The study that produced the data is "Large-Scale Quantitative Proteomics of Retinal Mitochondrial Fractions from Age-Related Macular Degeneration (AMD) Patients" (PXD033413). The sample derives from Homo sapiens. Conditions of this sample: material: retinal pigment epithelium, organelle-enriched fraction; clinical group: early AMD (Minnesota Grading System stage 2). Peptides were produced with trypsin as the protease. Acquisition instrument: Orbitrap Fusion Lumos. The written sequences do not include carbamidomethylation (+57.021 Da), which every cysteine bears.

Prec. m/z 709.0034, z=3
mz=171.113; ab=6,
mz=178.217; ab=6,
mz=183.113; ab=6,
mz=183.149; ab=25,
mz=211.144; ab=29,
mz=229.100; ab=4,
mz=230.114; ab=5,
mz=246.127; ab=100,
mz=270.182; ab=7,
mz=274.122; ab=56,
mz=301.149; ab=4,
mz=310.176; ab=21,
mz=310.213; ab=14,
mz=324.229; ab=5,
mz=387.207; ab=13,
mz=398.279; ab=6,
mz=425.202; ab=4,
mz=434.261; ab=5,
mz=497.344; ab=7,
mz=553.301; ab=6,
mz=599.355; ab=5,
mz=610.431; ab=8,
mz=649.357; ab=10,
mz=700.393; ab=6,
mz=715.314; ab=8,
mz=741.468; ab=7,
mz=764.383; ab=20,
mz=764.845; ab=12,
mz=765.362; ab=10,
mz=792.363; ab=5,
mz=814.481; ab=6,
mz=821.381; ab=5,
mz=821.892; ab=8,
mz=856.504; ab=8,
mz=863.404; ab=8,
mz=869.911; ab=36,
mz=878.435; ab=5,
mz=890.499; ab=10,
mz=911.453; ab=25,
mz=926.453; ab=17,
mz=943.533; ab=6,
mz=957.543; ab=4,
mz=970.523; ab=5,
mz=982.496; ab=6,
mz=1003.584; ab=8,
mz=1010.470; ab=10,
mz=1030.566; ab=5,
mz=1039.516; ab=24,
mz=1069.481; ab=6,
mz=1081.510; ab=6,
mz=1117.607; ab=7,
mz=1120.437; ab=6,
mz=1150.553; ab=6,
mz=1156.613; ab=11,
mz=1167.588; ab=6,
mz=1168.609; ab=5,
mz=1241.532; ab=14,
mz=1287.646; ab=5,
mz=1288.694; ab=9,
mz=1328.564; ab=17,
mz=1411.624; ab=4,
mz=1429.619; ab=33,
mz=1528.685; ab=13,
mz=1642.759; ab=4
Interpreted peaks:
183.149: int. LP-CO
211.144: int. LP
246.127: a2+
274.122: b2+
310.176: y2+
310.213: int. PLV
324.229: int. ILP
387.207: b3+
425.202: y3+
553.301: y4+
715.314: y12++
764.845: y13++
821.381: y14++
869.911: y15++
926.453: y16++
1069.481: y8+
1167.588: b11-H2O+
1241.532: y10+
1328.564: y11+
1411.624: y12-H2O+
1429.619: y12+
1528.685: y13+
ID: CILPLVTSGDEEEEKDYK
Match confidence: 99%
Modified residues: only the fixed ones | Molecular formula: C91H145N21O35S | Backbone bonds with an ion: 11 of 17 | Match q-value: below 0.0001 | Protein match: Endoplasmic reticulum lectin 1 (ERLEC1, Q96DZ1) | Location: 79-96 | Organism: Homo sapiens